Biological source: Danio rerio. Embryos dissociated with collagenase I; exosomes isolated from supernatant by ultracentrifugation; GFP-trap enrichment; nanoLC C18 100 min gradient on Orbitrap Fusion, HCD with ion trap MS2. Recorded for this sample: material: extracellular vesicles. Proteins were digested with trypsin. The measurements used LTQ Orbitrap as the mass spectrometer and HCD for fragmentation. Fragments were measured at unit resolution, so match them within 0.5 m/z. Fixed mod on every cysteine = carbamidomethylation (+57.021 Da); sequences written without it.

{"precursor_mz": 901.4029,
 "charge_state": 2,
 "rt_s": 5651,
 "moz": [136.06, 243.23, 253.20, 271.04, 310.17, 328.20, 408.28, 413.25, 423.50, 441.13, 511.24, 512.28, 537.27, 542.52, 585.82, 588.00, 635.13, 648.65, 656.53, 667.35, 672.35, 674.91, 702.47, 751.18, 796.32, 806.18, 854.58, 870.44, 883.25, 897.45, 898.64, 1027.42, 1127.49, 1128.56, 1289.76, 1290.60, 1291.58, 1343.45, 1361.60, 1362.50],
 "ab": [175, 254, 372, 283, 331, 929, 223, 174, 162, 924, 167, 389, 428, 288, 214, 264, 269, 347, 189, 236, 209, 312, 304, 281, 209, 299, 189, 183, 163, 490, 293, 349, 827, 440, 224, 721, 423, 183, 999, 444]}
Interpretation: (+42.01)-DIGLAYTETCVECTK
Match confidence: 80%
Measured neutral mass: 1800.791 Da
Fragment matches:
ion	m/z
y3	408.28
y4	537.27
y6	796.32
y7	897.45
y9	1127.49
y10	1290.60
y11	1361.60
b2	271.04
b3	328.20
b4	441.13
b5	512.28
y11-H2O²⁺	672.35
b2-H2O	253.20
b3-H2O	310.17
a2	243.23
a4	413.25
immonium Y	136.06
y7 M+1	898.64
y9 M+1	1128.56
y10 M+1	1291.58
y11 M+1	1362.50